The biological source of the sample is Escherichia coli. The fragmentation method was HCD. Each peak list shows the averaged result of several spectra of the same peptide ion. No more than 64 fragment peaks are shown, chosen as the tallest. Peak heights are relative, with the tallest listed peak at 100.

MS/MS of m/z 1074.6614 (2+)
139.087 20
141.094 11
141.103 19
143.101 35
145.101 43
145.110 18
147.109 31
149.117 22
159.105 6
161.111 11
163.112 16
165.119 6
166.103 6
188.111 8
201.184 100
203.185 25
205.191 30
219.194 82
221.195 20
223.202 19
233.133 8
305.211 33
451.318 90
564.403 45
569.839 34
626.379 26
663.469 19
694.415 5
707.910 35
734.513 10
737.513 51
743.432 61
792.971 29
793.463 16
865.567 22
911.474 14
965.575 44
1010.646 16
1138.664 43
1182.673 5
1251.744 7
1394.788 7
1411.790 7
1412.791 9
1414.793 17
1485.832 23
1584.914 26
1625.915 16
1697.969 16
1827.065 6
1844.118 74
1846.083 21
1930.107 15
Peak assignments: 305.211 intact tag, 451.318 y1, 564.403 y2, 569.839 b5^2+, 626.379 b6^2+, 663.469 y3, 707.910 b7^2+, 734.513 y4, 737.513 b1, 743.432 b8^2+, 792.971 b9^2+, 793.463 b9^2+ isotope, 865.567 b2, 1010.646 y6, 1138.664 b5, 1182.673 y8, 1251.744 b6, 1394.788 y10-17, 1411.790 y10, 1412.791 y10 isotope, 1414.793 b7, 1485.832 b8, 1584.914 b9, 1697.969 b10
Best match: (+304.21)-K(+304.21)QTGDLYAVLK(+304.21) (secure)
Theoretical neutral mass: 2147.3082 Da
Matched intensity: 47%
Cleavages seen: 9 of 10
Source protein: Curved DNA-binding protein (cbpA, P36659)
Position in protein: 262-272